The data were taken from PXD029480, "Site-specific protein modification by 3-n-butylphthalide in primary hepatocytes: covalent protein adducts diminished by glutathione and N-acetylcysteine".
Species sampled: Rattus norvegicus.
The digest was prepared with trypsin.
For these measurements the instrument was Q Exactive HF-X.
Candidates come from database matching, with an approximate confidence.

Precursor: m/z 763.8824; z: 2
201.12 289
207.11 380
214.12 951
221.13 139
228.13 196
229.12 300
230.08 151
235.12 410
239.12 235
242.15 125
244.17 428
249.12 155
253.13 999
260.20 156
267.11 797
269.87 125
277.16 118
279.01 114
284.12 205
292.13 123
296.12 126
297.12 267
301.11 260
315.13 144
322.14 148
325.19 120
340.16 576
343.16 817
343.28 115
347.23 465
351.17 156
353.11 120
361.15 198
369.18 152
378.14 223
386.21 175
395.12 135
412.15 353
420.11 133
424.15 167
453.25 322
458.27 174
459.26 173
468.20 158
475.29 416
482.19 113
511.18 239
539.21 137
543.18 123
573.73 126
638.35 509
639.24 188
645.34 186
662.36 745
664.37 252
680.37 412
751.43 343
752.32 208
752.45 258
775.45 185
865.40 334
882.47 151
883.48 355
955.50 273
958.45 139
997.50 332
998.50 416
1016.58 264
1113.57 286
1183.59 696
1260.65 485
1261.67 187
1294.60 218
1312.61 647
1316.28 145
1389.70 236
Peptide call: HEEDQLIPNLYR
Conf.: very strong
Modifications: none | Molecular formula: C67H103N19O22 | Mass error: -1.5 ppm | Intensity explained: 19% | Measured neutral mass: 1525.750 Da | Termini: one end was not made by the enzyme | Order not shown by the fragments: E3-D4, P8-R12
Matched peaks: {"267.11": "b2", "378.14": "b3-H2O", "511.18": "b4", "639.24": "b5", "645.34": "y5-NH3", "662.36": "y5", "752.32": "b6", "775.45": "y6", "865.40": "b7", "1016.58": "y8", "1260.65": "y10", "1389.70": "y11"}